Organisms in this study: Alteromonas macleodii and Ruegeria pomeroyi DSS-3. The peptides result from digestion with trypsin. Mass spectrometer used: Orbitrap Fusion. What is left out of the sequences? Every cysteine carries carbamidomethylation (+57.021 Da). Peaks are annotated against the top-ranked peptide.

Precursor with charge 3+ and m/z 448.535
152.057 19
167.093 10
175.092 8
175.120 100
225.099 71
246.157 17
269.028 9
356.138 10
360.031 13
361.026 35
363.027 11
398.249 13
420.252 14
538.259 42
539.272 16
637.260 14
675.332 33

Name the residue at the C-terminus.
Arginine, written R.

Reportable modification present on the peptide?
No, there is none to report.

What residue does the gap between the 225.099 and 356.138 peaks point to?
Between the peaks lies a gap of 131.039, matching methionine (M), for which the residue mass is 131.040.

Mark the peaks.
* 175.120 = y1 +R
* 538.259 = y4 +TFD
* 675.332 = y5 +H
* 225.099 = b2 +SH
* 356.138 = b3 +M

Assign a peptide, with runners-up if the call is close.
1) SHMANQHTFDR - very strong

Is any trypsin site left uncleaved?
No missed sites.

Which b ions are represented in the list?
b2 and b3.

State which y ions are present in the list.
y1, y4 and y5.

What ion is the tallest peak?
Peak at m/z 175.120, assigned y1: the last residue (R), charge 1+.